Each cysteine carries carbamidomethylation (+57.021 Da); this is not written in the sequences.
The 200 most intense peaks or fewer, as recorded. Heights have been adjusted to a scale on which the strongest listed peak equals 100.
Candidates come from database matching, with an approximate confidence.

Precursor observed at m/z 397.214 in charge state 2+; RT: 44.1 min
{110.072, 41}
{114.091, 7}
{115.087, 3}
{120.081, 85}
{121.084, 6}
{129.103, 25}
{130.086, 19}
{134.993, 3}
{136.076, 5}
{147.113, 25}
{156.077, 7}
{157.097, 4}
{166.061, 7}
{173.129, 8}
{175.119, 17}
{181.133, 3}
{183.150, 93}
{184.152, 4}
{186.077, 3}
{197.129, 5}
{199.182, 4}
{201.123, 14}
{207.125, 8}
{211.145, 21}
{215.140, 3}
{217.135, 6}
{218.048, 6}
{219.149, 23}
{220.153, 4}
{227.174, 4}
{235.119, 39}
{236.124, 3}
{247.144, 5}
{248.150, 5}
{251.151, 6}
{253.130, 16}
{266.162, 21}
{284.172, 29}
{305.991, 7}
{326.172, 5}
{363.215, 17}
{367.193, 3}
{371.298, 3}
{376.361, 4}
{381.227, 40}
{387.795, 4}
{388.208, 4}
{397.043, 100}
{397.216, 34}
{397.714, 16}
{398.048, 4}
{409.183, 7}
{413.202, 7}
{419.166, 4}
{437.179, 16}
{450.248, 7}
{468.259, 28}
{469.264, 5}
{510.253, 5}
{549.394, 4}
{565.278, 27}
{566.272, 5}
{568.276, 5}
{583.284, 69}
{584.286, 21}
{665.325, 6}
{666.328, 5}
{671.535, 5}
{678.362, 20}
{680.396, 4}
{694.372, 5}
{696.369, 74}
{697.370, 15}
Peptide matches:
1. PLDSPHK (0.99)
Calculated mass: 792.4130 Da | Protein: N(6)-adenine-specific methyltransferase METTL4 (METTL4, Q8N3J2) | Position in protein: 368-374 | Observed mass: 792.413 Da | Residues the ladder does not order: none
What each peak is: 110.072 -> H immonium, 129.103 -> y1-H2O, 130.086 -> y1-NH3, 147.113 -> y1, 183.150 -> a2, 184.152 -> a2 isotope, 207.125 -> PH-CO internal, 211.145 -> b2, 235.119 -> PH internal, 236.124 -> PH internal isotope, 266.162 -> y2-H2O, 284.172 -> y2, 326.172 -> b3, 363.215 -> y3-H2O, 381.227 -> y3, 388.208 -> parent-H2O 2+, 397.216 -> parent 2+, 397.714 -> parent 2+ isotope, 413.202 -> b4, 437.179 -> DSPH internal, 450.248 -> y4-H2O, 468.259 -> y4, 469.264 -> y4 isotope, 510.253 -> b5, 565.278 -> y5-H2O, 583.284 -> y5, 584.286 -> y5 isotope, 678.362 -> y6-H2O, 696.369 -> y6, 697.370 -> y6 isotope

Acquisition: This sample is of Homo sapiens origin. Spectra were acquired by HCD fragmentation.